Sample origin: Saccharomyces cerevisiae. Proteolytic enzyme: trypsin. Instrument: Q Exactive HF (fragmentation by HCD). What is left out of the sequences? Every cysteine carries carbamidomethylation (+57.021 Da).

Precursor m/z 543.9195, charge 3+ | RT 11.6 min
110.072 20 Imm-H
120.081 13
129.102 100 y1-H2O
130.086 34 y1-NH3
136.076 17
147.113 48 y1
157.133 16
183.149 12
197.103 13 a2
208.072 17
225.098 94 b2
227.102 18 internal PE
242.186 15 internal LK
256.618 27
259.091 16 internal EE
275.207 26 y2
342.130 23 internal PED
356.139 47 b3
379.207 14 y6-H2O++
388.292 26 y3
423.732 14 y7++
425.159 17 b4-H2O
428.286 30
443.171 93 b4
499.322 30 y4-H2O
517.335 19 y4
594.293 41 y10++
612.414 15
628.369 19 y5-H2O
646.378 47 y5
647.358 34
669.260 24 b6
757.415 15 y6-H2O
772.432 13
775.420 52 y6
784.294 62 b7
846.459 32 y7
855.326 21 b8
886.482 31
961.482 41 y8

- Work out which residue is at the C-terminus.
  K, that is, lysine.

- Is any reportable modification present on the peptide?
  No, none to report.

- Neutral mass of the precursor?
  1628.737 Da, obtained as 3 × (m/z − 1.00728).

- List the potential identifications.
  SHMSPEDAEEELKK
ID confidence: almost certain
Competing matches: nothing close